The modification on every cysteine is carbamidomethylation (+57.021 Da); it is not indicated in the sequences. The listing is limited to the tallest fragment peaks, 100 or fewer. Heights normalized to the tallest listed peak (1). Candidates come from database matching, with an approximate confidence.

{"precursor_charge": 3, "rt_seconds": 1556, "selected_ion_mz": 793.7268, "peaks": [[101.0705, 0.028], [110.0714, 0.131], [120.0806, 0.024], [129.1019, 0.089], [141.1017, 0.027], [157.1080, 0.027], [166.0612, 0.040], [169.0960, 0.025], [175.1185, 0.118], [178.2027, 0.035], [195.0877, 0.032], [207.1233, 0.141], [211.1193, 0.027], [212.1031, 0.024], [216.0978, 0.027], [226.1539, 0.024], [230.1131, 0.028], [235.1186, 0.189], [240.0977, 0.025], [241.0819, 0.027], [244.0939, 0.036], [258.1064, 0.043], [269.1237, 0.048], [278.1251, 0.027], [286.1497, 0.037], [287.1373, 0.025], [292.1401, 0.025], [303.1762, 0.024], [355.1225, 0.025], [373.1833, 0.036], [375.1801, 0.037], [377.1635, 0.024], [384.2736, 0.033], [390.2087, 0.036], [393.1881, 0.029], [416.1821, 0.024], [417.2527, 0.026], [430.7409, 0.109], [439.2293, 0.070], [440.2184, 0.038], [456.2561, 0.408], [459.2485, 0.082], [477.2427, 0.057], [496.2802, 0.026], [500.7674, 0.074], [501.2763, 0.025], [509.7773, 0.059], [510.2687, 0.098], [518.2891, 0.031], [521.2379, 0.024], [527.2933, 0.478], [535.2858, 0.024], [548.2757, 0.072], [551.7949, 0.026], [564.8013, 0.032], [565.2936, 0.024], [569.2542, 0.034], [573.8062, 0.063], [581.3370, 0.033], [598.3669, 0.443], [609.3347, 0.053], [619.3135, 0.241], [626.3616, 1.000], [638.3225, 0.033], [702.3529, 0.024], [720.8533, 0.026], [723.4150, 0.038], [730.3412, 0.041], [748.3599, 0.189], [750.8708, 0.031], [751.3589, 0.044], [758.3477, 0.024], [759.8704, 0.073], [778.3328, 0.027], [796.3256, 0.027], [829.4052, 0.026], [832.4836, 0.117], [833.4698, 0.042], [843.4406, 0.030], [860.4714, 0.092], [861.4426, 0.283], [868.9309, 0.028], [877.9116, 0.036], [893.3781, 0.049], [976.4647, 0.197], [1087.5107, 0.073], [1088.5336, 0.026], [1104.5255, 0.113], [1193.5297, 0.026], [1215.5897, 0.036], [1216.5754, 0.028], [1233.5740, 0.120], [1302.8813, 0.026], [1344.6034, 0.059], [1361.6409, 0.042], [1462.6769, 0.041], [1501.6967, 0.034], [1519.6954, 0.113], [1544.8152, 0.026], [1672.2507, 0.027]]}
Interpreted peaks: [(101.0705, "immonium Q"), (110.0714, "immonium H"), (157.1080, "y1-18"), (175.1185, "y1"), (195.0877, "int HG"), (207.1233, "int PH-28"), (211.1193, "b2-17"), (212.1031, "int TQ-18"), (216.0978, "int SQ"), (230.1131, "int TQ"), (235.1186, "int PH"), (240.0977, "int QE-18"), (244.0939, "int QD"), (258.1064, "int QE"), (269.1237, "int GTQ-18"), (286.1497, "y2-17"), (287.1373, "int GTQ"), (292.1401, "int PHG"), (303.1762, "y2"), (373.1833, "y3-17"), (390.2087, "y3"), (393.1881, "int PHGT"), (430.7409, "b8^2"), (439.2293, "b4-17"), (456.2561, "b4"), (459.2485, "b9^2"), (477.2427, "y4"), (500.7674, "b10-18^2"), (509.7773, "b10^2"), (510.2687, "b5-17"), (527.2933, "b5"), (548.2757, "y5"), (564.8013, "b11-18^2"), (565.2936, "b11-17^2"), (573.8062, "b11^2"), (598.3669, "a6"), (609.3347, "b6-17"), (619.3135, "y6"), (626.3616, "b6"), (638.3225, "b12^2"), (702.3529, "b13^2"), (723.4150, "b7"), (730.3412, "y7-18"), (748.3599, "y7"), (750.8708, "b14-18^2"), (751.3589, "b14-17^2"), (759.8704, "b14^2"), (832.4836, "a8"), (843.4406, "b8-17"), (860.4714, "b8"), (861.4426, "y8"), (976.4647, "y9"), (1087.5107, "y10-17"), (1104.5255, "y10"), (1233.5740, "y11"), (1344.6034, "y12-17"), (1361.6409, "y12"), (1462.6769, "y13"), (1501.6967, "b14-17"), (1519.6954, "y14")]
Candidates, best first:
  RAIDAVPHGTQEQDIEAASSQR (confident, 99%)
PTMs: none
Elemental formula: C97H159N33O37
Mass error: +0.5 ppm
Matched intensity: 84%
Backbone bonds with an ion: 18 of 21
Observed mass: 2378.159 Da
Order not fixed by the main ion series: R1-D4

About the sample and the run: The sample: run type: standard. Fragmented using HCD. The peptides are synthetic standards.